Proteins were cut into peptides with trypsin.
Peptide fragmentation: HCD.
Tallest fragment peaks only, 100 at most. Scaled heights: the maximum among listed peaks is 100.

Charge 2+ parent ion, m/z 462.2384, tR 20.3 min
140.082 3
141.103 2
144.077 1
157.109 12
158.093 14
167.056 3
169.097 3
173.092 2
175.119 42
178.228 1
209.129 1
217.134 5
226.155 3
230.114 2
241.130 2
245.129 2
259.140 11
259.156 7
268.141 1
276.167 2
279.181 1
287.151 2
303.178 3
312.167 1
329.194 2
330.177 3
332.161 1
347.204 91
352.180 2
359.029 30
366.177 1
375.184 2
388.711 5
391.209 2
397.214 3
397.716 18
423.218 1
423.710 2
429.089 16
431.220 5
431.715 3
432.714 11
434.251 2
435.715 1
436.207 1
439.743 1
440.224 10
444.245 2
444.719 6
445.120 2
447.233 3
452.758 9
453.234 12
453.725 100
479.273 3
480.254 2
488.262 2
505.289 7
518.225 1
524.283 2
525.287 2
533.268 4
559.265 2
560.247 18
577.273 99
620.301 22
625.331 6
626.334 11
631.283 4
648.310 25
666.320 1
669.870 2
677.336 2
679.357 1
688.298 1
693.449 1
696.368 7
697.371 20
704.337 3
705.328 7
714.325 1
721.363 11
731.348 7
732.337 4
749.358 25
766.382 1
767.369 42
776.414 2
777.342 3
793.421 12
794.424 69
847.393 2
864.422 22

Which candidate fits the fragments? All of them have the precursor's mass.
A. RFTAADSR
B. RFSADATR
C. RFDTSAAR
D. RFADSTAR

Option: B; peptide: RFSADATR. Matched b and y ions by option: 5 for A, 11 for B, 5 for C and 7 for D.

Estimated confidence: 99%
Identified fragments: 175.119: y1 | 276.167: y2 | 347.204: y3 | 533.268: y5 | 620.301: y6 | 767.369: y7 | 391.209: b3 | 577.273: b5 | 648.310: b6 | 749.358: b7 | 375.184: b7++ | 157.109: y1-H2O | 158.093: y1-NH3 | 259.140: y2-NH3 | 329.194: y3-H2O | 330.177: y3-NH3 | 287.151: b2-NH3 | 559.265: b5-H2O | 560.247: b5-NH3 | 631.283: b6-NH3 | 731.348: b7-H2O | 732.337: b7-NH3 | 366.177: b7-H2O++ | 721.363: a7 | 453.234: prec-H2O++ | 453.725: prec-NH3++ | 173.092: int. AT
Apparently also in the isolation window: KPATSYVR (2+, m/z 461.26): 226.155: b2 | 524.283: y4 | 625.331: y5 | 696.368: y6 | 793.421: y7